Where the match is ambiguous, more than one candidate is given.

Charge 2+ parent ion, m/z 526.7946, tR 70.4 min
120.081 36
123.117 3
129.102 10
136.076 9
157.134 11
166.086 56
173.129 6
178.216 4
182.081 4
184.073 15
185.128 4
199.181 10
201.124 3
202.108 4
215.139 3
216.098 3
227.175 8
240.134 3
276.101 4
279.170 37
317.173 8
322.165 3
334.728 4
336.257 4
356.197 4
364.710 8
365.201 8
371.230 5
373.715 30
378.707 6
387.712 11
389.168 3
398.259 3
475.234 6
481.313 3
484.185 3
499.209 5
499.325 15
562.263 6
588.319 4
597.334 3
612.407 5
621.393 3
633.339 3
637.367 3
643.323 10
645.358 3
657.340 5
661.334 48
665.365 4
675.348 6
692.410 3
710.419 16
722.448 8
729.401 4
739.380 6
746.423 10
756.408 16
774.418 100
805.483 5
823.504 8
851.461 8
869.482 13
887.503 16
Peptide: M[Oxidation]QKASVLLF, confident
Modified residues: oxidation on M1 | Molecular formula: C48H81N11O13S | Calculated mass: 1051.5736 Da | Explained intensity: 62% | Bond coverage: 6 of 8 | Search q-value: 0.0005 | From protein: GPI ethanolamine phosphate transferase 3, catalytic subunit (PIGO, Q8TEQ8) | Position in protein: 1-9
Ion assignments: imm F at 120.081, y1 at 166.086, internal LL-CO at 199.181, internal LL at 227.175, b2 at 276.101, y2 at 279.170, b6-H2O^2+ at 322.165, internal ASVL at 371.230, b7-H2O^2+ at 378.707, b7^2+ at 387.712, b4 at 475.234, b5 at 562.263, b6-CH4SO at 597.334, a6 at 633.339, b6-H2O at 643.323, b6 at 661.334, b7-CH4SO at 710.419, a7 at 746.423, b7-H2O at 756.408, b7 at 774.418, b8-CH4SO at 823.504, b8 at 887.503

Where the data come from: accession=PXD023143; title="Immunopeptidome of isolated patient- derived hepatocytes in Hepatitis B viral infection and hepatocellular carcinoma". Origin (species): Homo sapiens. HLA-I immunoprecipitation from isolated hepatocytes; peptides eluted with 0.15% TFA, 10 kDa filtered, C18/HLB desalted; nanoLC (50 cm C18, 2 h gradient) on Orbitrap Fusion Lumos, positive mode, DDA with HCD fragmentation. Experimental condition: extract: HLA-I bound peptides (immunoprecipitation). The peptides went into the measurement without being digested by a protease. Instrument and fragmentation method: Orbitrap Fusion Lumos, HCD.